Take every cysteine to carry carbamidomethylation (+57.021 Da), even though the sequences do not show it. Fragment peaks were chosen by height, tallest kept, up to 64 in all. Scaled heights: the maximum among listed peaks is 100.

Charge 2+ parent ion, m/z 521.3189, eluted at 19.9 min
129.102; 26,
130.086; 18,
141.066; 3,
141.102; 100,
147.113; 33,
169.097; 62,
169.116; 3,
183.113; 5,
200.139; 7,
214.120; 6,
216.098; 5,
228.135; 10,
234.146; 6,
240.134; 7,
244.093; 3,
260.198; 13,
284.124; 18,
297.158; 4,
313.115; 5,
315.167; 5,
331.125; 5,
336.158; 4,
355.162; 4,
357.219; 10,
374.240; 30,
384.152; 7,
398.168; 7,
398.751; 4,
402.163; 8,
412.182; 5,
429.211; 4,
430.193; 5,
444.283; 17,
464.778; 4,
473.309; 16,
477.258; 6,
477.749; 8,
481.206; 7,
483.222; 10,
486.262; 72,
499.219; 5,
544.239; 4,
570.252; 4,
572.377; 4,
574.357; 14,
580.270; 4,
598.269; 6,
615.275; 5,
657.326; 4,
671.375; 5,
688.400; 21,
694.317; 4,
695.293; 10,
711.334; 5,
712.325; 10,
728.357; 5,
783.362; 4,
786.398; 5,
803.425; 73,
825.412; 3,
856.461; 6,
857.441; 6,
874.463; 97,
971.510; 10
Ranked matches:
- LNELKPISK, 85%
Modifications: none; Calculated monoisotopic mass: 1040.6230 Da; Matched intensity: 14%; Cleavages seen: 6 of 8; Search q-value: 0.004; Organism: Homo sapiens; Termini: one end was not made by the enzyme
Fragment matches:
129.102; 26 y(1)-H2O,
130.086; 18 y(1)-NH3,
141.066; 3 ?,
141.102; 100 ?,
147.113; 33 y(1),
169.097; 62 ?,
169.116; 3 ?,
183.113; 5 ?,
200.139; 7 a(2),
214.120; 6 ?,
216.098; 5 ?,
228.135; 10 b(2),
234.146; 6 y(2),
240.134; 7 ?,
244.093; 3 ?,
260.198; 13 ?,
284.124; 18 ?,
297.158; 4 ?,
313.115; 5 ?,
315.167; 5 ?,
331.125; 5 ?,
336.158; 4 ?,
355.162; 4 ?,
357.219; 10 ?,
374.240; 30 ?,
384.152; 7 ?,
398.168; 7 ?,
398.751; 4 y(7)-H2O²⁺,
402.163; 8 ?,
412.182; 5 ?,
429.211; 4 ?,
430.193; 5 ?,
444.283; 17 y(4),
464.778; 4 y(8)²⁺,
473.309; 16 ?,
477.258; 6 ?,
477.749; 8 ?,
481.206; 7 ?,
483.222; 10 ?,
486.262; 72 ?,
499.219; 5 ?,
544.239; 4 ?,
570.252; 4 ?,
572.377; 4 y(5),
574.357; 14 ?,
580.270; 4 ?,
598.269; 6 ?,
615.275; 5 ?,
657.326; 4 ?,
671.375; 5 ?,
688.400; 21 ?,
694.317; 4 ?,
695.293; 10 ?,
711.334; 5 ?,
712.325; 10 ?,
728.357; 5 ?,
783.362; 4 ?,
786.398; 5 ?,
803.425; 73 ?,
825.412; 3 ?,
856.461; 6 ?,
857.441; 6 ?,
874.463; 97 ?,
971.510; 10 ?

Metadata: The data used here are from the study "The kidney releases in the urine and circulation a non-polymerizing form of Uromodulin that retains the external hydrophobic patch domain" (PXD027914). The sample derives from Homo sapiens. Experimental condition: material: urine; method: Orbitrap Exploris 480, FAIMS 3 compensation voltages, 180 min gradient. The proteins underwent trypsin digestion. Fragmented by HCD.